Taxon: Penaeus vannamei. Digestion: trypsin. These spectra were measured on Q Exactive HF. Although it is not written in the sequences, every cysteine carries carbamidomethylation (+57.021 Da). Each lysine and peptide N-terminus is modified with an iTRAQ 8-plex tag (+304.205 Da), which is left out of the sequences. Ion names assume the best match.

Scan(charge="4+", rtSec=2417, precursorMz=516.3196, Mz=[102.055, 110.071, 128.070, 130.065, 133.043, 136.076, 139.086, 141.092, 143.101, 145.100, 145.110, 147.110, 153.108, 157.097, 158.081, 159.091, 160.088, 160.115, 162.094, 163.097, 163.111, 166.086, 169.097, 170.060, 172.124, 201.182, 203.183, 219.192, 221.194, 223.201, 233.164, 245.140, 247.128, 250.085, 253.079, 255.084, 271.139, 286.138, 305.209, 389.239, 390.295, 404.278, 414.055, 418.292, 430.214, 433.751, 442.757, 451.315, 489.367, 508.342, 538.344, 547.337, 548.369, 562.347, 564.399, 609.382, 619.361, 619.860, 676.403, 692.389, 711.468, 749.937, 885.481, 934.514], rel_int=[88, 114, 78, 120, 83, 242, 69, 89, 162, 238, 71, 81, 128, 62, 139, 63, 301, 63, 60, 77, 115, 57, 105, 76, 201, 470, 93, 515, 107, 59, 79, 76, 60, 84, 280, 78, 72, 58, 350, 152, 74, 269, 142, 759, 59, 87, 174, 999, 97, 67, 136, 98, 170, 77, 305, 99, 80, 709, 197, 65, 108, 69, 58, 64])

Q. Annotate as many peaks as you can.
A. 102.055 = immonium E; 305.209 = intact tag; 418.292 = b1; 451.315 = y1; 547.337 = b2; 562.347 = b5(2+); 564.399 = y2; 619.860 = b6(2+); 676.403 = b7(2+); 692.389 = int SGKD; 711.468 = y3; 749.937 = b8(2+)

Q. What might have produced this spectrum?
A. IESGKDLFIK (99%)

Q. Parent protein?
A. Heat shock protein 83 (C7M84_005288, A0A423TIC0), residues 113 to 122; it is shared, with other genes numbering 2.

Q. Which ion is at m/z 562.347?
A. At m/z 562.347: b5(2+), corresponding to the first 5 residues (IESGK), charge 2+.

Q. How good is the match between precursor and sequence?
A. Calculated m/z: 516.3223; error: -5.3 ppm.